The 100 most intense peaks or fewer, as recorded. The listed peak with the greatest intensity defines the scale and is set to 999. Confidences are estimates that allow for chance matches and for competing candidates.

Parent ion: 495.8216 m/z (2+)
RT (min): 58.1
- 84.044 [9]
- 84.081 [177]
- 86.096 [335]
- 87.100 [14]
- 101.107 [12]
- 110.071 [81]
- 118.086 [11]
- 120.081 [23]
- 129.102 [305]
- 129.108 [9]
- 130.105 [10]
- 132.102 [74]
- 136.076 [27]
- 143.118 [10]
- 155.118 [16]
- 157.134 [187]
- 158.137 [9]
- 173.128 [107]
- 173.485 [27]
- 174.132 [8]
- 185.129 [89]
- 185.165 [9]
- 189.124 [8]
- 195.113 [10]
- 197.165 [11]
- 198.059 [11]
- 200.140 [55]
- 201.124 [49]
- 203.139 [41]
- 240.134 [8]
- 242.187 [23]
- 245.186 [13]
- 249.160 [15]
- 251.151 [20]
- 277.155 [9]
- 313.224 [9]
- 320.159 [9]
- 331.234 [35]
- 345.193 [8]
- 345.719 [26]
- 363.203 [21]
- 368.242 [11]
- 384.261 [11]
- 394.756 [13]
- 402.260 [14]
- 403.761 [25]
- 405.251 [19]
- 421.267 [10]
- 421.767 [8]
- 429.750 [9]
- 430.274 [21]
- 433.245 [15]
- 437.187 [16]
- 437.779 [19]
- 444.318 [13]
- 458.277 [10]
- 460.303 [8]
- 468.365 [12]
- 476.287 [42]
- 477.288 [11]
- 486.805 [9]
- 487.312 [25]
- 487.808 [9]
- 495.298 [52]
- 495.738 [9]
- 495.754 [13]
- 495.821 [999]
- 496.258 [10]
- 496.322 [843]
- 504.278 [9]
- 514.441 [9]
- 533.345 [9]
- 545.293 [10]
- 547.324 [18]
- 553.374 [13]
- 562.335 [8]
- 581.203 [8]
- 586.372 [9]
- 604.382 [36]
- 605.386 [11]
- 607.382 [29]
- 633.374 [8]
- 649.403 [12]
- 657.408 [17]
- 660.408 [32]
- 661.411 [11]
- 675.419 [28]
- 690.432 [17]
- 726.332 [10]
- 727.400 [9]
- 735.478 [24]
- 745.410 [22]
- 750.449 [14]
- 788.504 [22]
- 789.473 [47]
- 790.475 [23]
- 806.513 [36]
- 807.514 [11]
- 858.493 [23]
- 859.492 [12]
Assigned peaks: y_1 +L at 132.102, y_2 +A at 203.139, y_3 +K at 331.234, y_4 +L at 444.318, y_5 +Y at 607.382, y_6 +K at 735.478, y_6^2 at 368.242, y_7 +A at 806.513, y_7^2 at 403.761, y_8^2 +L at 460.303, b_2 +AL at 185.129, b_4 +AK at 384.261, b_5 +Y at 547.324, b_6 +L at 660.408, b_7 +K at 788.504, b_7^2 at 394.756, b_8^2 +A at 430.274, y_3-H2O at 313.224, b_8-H2O^2 at 421.267, a_2 at 157.134, parent-NH3^2 at 487.312, parent^2 at 495.821, int AK at 200.140, int LK at 242.187, int YL-CO at 249.160, int YL at 277.155, int AKY at 363.203, int KYL at 405.251, int LAKY at 476.287, int KYLK at 533.345, imm K-NH3 at 84.081, imm L/I at 86.096, imm K at 101.107, imm Y at 136.076, imm L/I iso1 at 87.100, a_2 iso1 at 158.137, b_8-H2O^2 iso1 at 421.767, int LAKY iso1 at 477.288, parent^2 iso1 at 496.322, b_6 iso1 at 661.411, y_7 iso1 at 807.514
Interpretation: ALAKYLKAL (confidence 0.99)
Modified residues: none; Molecular formula: C48H83N11O11; Calculated monoisotopic mass: 989.6274 Da; Error: +1.3 ppm; Matched intensity: 72%; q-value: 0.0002; Protein match: Major centromere autoantigen B (CENPB, P07199); Residues: 273-281; Observed mass: 989.629 Da

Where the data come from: The sample was prepared from Homo sapiens. Conditions of this sample: run type: fraction series; strain: SK-N-MC expressing HLA-A*02:01; material: cells; health: Ewing sarcoma; treatment: interferon gamma; dose: 100 IU/mL; time: 24 h; extract: HLA class I peptides (bb7.2 immunoprecipitation); fraction: 3. Digestion enzyme: none used. Spectra were acquired by HCD fragmentation; the instrument was Orbitrap Fusion.